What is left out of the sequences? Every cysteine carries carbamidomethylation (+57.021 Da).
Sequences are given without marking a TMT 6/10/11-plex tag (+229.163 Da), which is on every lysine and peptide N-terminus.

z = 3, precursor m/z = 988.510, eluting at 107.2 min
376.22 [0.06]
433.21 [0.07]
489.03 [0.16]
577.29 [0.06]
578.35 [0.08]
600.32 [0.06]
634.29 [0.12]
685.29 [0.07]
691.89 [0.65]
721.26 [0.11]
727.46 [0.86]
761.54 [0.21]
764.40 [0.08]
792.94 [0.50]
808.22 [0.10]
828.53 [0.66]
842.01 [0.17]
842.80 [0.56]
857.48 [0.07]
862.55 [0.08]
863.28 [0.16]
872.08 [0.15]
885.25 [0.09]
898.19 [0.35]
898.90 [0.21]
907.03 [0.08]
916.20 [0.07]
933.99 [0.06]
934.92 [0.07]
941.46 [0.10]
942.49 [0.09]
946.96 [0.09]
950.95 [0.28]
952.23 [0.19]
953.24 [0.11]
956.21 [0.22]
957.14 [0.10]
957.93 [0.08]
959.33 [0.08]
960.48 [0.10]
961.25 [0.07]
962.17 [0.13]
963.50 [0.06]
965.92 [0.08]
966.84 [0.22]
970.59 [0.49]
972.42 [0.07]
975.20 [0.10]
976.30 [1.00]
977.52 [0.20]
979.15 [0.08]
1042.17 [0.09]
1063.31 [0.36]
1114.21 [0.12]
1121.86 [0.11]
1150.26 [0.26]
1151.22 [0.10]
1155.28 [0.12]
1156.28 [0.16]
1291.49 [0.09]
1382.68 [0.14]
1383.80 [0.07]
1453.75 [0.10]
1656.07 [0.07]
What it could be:
1) QEIQEGQINIAMASASSPASSGGSGK 0.99
PTMs: only the fixed ones
Monoisotopic mass: 2962.5072 Da
Intensity explained: 57%
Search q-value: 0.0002
From protein: BRCA1-associated protein (BRAP, Q7Z569)
Taxon: Homo sapiens
Order not fixed by the main ion series: Q1-I3, Q4-E5, G6-Q7, N9-I10, P18-A19, G23-S24
Peaks accounted for: {"376.22": "y1+", "433.21": "y2+", "577.29": "y4+", "578.35": "b8++", "600.32": "b3+", "634.29": "y5+", "691.89": "b10++", "721.26": "y6+", "727.46": "b11++", "792.94": "b12++", "808.22": "y7+", "828.53": "b13++", "857.48": "b5+", "872.08": "b14++", "898.19": "b15-H2O++", "950.95": "b16++", "959.33": "y9-NH3+", "976.30": "y9+", "1042.17": "b7+", "1063.31": "y10+", "1121.86": "b20++", "1150.26": "y11+", "1151.22": "y11+ isotope", "1155.28": "b8+", "1291.49": "y13-NH3+", "1382.68": "b10+", "1383.80": "b10+ isotope", "1453.75": "b11+"}

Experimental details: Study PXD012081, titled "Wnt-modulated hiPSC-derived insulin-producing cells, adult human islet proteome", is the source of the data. Organism(s): Homo sapiens. Recorded for this sample: run type: fraction series; material: hiPSC-derived pancreatic endocrine cells and adult pancreatic islets (mixed in TMT pool); extract: basic pH reversed-phase peptide fraction. The protein sample was treated with trypsin for digestion. Fragmentation was carried out by CID, with Orbitrap Fusion as the instrument. Fragment tolerance: 0.5 m/z.